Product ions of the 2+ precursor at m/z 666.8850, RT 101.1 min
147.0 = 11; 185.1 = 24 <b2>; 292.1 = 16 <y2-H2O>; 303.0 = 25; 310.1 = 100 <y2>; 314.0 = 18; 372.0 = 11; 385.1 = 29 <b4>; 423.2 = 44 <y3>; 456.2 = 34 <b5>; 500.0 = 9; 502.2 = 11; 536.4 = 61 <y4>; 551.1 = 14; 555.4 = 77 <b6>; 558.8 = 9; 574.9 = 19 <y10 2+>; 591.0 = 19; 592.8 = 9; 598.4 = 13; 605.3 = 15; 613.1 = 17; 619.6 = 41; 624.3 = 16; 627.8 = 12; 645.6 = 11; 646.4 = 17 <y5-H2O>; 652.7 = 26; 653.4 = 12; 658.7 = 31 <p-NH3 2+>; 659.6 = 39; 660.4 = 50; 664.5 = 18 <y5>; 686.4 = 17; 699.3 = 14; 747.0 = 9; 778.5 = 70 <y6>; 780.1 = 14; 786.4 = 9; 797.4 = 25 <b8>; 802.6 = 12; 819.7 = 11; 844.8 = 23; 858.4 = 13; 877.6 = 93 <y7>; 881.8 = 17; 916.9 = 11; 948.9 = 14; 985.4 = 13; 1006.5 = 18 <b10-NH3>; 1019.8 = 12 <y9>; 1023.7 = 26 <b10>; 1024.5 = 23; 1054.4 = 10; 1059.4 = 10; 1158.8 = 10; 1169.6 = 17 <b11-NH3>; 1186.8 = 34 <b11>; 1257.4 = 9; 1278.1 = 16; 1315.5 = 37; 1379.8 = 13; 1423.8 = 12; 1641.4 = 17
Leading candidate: IAEAAVNQLLYK
Reliability: high
Modifications: none
Elemental formula: C61H101N15O18
Explained intensity: 52%
Bonds covered: 10 of 11
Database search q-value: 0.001
Protein's organism: Desulfonema magnum
Order not fixed by the main ion series: I1-A2

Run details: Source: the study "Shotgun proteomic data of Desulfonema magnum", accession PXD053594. Organism: Desulfonema magnum str. Montpellier. Sample details: material: cells; medium: malate; extract: whole-cell lysate, in-solution tryptic digest (shotgun). Digest: trypsin. Spectra from Bruker Daltonics amaZon series. Fragment tolerance: 0.5 m/z.